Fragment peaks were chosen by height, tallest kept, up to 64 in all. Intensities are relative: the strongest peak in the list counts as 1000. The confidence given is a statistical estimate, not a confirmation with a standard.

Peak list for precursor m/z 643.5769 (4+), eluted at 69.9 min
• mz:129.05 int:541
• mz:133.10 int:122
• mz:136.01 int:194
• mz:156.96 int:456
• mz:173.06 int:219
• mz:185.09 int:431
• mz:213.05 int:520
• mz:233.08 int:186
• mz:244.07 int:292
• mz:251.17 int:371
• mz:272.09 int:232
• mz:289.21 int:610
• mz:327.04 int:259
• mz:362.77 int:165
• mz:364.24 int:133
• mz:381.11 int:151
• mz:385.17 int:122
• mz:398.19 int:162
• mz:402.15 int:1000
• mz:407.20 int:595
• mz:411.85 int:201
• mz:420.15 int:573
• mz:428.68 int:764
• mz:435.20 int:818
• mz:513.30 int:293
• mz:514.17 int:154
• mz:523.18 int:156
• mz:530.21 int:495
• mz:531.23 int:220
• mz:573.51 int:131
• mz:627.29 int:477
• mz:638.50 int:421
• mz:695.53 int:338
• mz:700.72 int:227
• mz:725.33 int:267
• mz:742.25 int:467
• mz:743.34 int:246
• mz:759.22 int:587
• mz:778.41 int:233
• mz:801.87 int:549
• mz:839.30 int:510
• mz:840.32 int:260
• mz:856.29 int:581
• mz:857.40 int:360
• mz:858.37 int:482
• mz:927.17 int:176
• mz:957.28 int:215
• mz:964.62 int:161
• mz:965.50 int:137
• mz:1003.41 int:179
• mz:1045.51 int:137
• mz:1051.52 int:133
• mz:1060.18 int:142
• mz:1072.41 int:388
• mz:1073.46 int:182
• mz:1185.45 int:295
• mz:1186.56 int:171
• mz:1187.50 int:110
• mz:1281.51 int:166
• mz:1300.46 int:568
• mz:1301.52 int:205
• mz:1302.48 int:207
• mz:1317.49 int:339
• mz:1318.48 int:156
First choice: ALLHPYFDDLDKSSLPDNQIRN
Certainty: confident, 99%
Alternative assignments: none close
Modified residues: none
Calculated mass: 2570.2765 Da
Intensity explained: 51%
Bond coverage: 13 of 21
Taxon: Xenopus laevis
Measured neutral mass: 2570.278 Da
Residues the ladder does not order: A1-L2, L3-H4, P5-D8, L10-D11, K12-S14
Labelled peaks: {"133.10": "y1", "289.21": "y2", "402.15": "y3", "530.21": "y4", "759.22": "y6", "856.29": "y7", "428.68": "y7++", "185.09": "b2", "435.20": "b4", "957.28": "b8", "1072.41": "b9", "1300.46": "b11", "801.87": "b14++", "858.37": "b15++", "964.62": "b17++", "272.09": "y2-NH3", "385.17": "y3-NH3", "839.30": "y7-NH3", "156.96": "a2", "136.01": "Y immonium", "531.23": "y4 isotope", "840.32": "y7-NH3 isotope", "857.40": "y7 isotope", "1073.46": "b9 isotope", "1301.52": "b11 isotope"}

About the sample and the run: Sample species: Xenopus laevis. Sample conditions: material: egg extract; extract: biotinylated H3.3 N-terminal tail peptide pull-down, streptavidin beads. Proteins were cut into peptides with trypsin. Acquired on Orbitrap Fusion with HCD. Fragment tolerance: 0.5 m/z.